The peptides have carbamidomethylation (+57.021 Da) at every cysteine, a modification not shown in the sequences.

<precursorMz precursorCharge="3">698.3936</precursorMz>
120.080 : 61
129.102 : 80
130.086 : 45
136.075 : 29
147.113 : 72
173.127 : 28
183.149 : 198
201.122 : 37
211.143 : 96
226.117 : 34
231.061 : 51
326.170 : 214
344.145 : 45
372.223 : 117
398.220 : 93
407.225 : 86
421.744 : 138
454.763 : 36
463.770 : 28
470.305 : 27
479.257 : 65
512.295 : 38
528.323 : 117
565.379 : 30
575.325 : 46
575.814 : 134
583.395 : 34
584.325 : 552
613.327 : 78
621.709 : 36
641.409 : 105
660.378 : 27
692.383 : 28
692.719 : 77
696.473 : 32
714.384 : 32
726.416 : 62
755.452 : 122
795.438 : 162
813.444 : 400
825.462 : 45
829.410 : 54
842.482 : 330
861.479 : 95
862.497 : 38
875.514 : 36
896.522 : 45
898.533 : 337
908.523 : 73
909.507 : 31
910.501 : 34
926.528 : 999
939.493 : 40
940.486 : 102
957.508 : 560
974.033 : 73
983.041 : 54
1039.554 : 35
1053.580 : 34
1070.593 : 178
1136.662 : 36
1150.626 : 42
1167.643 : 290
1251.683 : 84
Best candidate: DDLLRISIPLDSNLRPQK, firm, 99%
Modifications: none
Monoisotopic mass: 2092.1641 Da
Mass error: -2.4 ppm
Share of listed intensity explained: 93%
Residues whose order the peaks leave open: L4-R5, P16-Q17
Annotated peaks:
147.113  y1 +K
372.223  y3 +PQ
528.323  y4 +R
641.409  y5 +L
755.452  y6 +N
842.482  y7 +S
421.744  y7²⁺
957.508  y8 +D
479.257  y8²⁺
1070.593  y9 +L
1167.643  y10 +P
584.325  y10²⁺
875.514  y15²⁺
621.709  y16³⁺ +L
231.061  b2 +DD
344.145  b3 +L
613.327  b5 +LR
726.416  b6 +I
813.444  b7 +S
407.225  b7²⁺
926.528  b8 +I
463.770  b8²⁺
512.295  b9²⁺ +P
1136.662  b10 +L
1251.683  b11 +D
861.479  b15²⁺
974.033  b17²⁺ +PQ
129.102  y1-H2O
130.086  y1-NH3
825.462  y7-NH3
939.493  y8-H2O
940.486  y8-NH3
1150.626  y10-NH3
575.325  y10-H2O²⁺
575.814  y10-NH3²⁺
795.438  b7-H2O
398.220  b7-H2O²⁺
908.523  b8-H2O
909.507  b8-NH3
454.763  b8-H2O²⁺
898.533  a8
692.383  parent-H2O³⁺
692.719  parent-NH3³⁺
173.127  internal IS-CO
183.149  internal IP-CO
201.122  internal IS
211.143  internal IP
226.117  internal PQ
326.170  internal PLD
470.305  internal LRIS

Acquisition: Sample conditions: run type: standard. How were the ions fragmented? By HCD. The peptides are synthetic standards.